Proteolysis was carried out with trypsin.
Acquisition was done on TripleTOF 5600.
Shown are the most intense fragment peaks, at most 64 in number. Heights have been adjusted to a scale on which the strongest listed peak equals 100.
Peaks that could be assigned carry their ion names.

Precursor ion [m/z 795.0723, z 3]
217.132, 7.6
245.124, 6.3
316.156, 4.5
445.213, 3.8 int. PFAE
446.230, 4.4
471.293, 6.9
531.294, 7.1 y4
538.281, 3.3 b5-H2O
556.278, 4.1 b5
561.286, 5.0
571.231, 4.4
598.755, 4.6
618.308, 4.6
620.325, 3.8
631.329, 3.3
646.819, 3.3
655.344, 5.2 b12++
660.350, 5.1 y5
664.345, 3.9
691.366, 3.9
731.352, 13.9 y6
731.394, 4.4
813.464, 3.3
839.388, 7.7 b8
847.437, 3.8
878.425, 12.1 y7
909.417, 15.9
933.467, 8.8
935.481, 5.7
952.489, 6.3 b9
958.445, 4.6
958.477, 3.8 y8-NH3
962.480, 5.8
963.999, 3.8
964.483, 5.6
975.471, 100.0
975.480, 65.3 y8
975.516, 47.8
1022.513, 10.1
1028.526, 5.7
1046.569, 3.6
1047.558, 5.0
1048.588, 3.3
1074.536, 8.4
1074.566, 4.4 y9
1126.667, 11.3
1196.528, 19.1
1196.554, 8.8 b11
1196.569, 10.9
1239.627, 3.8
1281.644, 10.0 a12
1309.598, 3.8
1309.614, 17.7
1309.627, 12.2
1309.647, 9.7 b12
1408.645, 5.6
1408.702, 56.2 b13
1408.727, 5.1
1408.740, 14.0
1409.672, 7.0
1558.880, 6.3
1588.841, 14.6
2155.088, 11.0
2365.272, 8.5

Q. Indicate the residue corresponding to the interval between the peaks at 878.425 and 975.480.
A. Between the peaks lies a gap of 97.055, matching proline (P), for which the residue mass is 97.053.

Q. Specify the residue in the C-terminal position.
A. R (arginine).

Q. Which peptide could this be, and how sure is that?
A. FSLAHPDALEDLVPFAELENR 90%

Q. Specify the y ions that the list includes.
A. y4, y5, y6, y7, y8 and y9.

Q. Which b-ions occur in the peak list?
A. b5, b8, b9, b11, b12 and b13.

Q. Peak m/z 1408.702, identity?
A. m/z 1408.702: b13, the first 13 residues (FSLAHPDALEDLV), charge 1+.